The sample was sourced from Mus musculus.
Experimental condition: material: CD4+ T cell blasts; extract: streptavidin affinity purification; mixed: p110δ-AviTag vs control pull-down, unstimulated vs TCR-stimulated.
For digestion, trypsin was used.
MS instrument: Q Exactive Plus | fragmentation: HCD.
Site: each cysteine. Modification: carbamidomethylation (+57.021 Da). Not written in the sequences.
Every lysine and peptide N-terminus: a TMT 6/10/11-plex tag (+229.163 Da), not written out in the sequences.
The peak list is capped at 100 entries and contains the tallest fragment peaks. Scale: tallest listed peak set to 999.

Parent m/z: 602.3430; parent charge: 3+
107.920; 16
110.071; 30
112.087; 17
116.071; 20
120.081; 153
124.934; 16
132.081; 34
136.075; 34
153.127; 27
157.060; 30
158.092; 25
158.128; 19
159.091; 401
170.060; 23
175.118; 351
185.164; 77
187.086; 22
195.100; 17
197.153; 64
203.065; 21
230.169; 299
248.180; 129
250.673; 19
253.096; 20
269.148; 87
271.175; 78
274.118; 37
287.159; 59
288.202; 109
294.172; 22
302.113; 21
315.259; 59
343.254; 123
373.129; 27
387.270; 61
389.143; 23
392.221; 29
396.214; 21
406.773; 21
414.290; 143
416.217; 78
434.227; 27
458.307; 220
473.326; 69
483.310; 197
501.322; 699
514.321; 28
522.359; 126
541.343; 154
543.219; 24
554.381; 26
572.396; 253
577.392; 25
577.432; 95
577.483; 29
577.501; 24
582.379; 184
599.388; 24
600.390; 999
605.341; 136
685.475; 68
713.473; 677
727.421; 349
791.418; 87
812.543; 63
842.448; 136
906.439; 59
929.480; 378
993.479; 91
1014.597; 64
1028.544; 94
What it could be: {"LASVLVSDWM[Oxidation]AVIR": "99%"}
Theoretical neutral mass: 1804.0120 Da
Precursor error: -2.7 ppm
Matched intensity: 82%
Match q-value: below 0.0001
Protein's organism: Mus musculus
Measured neutral mass: 1804.007 Da
Annotation: {"112.09": "imm R-NH3", "158.09": "y1-NH3", "159.09": "imm W", "175.12": "y1", "203.07": "internal-SD", "230.17": "whole tag", "271.18": "y2-NH3", "274.12": "internal-DW-CO", "288.20": "y2", "302.11": "internal-DW", "315.26": "a1", "343.25": "b1", "387.27": "y3", "389.14": "internal-SDW", "396.21": "y6++", "414.29": "b2", "458.31": "y4", "473.33": "a3", "483.31": "b3-H2O", "501.32": "b3", "541.34": "y5-CH4SO", "572.40": "a4", "582.38": "b4-H2O", "600.39": "b4", "605.34": "y5", "685.48": "a5", "713.47": "b5", "727.42": "y6-CH4SO", "791.42": "y6", "812.54": "b6", "842.45": "y7-CH4SO", "906.44": "y7", "929.48": "y8-CH4SO", "993.48": "y8", "1014.60": "b8", "1028.54": "y9-CH4SO"}